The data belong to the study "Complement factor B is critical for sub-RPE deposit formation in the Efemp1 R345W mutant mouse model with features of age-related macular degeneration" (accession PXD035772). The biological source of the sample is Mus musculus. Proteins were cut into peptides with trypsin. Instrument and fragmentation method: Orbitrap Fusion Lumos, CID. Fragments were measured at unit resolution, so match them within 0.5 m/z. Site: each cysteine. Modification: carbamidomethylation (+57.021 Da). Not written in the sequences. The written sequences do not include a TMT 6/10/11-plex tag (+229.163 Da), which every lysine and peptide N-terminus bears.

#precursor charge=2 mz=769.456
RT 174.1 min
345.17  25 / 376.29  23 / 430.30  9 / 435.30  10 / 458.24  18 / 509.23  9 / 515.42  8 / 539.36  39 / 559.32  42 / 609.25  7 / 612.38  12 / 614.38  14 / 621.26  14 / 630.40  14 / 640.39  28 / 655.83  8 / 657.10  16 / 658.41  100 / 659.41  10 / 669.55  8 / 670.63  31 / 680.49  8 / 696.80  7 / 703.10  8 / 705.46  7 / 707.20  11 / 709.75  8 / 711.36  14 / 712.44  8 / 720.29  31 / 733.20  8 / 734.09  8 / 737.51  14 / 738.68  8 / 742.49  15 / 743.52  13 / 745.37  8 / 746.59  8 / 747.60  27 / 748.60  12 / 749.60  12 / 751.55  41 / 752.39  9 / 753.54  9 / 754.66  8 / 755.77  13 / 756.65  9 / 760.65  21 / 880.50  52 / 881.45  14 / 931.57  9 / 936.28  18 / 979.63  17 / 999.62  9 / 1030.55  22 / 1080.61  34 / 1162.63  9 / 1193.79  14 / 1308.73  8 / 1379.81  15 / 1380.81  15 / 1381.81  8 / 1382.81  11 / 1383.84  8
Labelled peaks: 658.41 (b4), 880.50 (y5), 559.32 (b3), 539.36 (y2), 1080.61 (y7), 640.39 (b4-H2O), 345.17 (b1), 376.29 (y1), 760.65 (prec-H2O++), 458.24 (b2), 979.63 (y6), 881.45 (y5 M+1), 1193.79 (y8), 630.40 (a4), 659.41 (b4 M+1), 753.54 (b5-H2O), 430.30 (a2), 999.62 (b7), 1162.63 (b8)
Top candidate: DITVLPMYK (prob. 99%)
Monoisotopic mass: 1536.8991 Da | Share of listed intensity explained: 46% | Bonds covered: 6 of 8 | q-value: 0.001 | Protein's organism: Mus musculus | Specificity: one end was not made by the enzyme